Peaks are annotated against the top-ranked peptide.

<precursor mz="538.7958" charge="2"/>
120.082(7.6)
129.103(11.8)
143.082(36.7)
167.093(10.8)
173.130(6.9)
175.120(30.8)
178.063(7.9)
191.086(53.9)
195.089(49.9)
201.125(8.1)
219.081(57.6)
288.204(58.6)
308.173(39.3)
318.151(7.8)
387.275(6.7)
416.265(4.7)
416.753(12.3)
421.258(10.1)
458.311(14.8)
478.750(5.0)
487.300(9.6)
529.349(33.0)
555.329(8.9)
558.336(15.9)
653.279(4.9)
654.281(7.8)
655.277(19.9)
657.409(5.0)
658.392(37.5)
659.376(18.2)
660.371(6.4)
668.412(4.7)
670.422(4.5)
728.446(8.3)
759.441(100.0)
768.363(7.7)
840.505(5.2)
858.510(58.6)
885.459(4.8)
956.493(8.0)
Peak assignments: y1 +R at 175.120 | y2 +L at 288.204 | y3 +V at 387.275 | y4 +A at 458.311 | y5 +A at 529.349 | y6 +E at 658.392 | y7 +T at 759.441 | y8 +V at 858.510 | b2 +SM at 219.081 | b3 +V at 318.151 | y8-H2O at 840.505 | a2 at 191.086 | internal AA at 143.082 | internal VT-CO at 173.130 | internal VT at 201.125
Proposed peptide: SMVTEAAVLR
Conf.: 99%
Could also be: nothing close
PTMs: none
Formula: C45H81N13O15S
Precursor mass error: +6.9 ppm
Matched intensity: 64%
Bond coverage: 8 of 9
Protein: Carbonate dehydratase (C3Y92_15405, A0A4P6HMV4)
Observed mass: 1075.577 Da
Residues whose order the peaks leave open: S1-M2
Further peaks fit a co-eluting peptide: FLRQNPEAVAAGLAR (3+), giving y4 at 416.265 | y5 at 487.300 | y6 at 558.336 | y7 at 657.409 | y8 at 728.446 | b7 at 885.459

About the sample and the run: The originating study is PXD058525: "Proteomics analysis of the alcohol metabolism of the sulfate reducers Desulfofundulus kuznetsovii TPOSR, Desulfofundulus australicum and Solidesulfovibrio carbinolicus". Label-free proteomics of sulfate-reducing bacteria grown on different alcohols as electron donors, with lactate as a non-alcohol control, to identify the alcohol dehydrogenases and aldehyde oxidoreductases used. Desulfofundulus kuznetsovii TPOSR was grown on methanol, ethanol, propanediols, butanol, pentanol and heptanol, with and without cobalt and vitamin B12. Desulfofundulus australicum and Solidesulfovibrio carbinolicus were grown on methanol, ethanol and lactate, in biological triplicates. Recorded for this sample: material: cells; genotype: wild type; treatment: electron donor: ethanol; dose: 20 mM; medium: sulfate basal medium with cobalt and vitamin B12; time: mid-exponential phase. Digest: trypsin. Data were collected with HCD fragmentation on Orbitrap Exploris 480.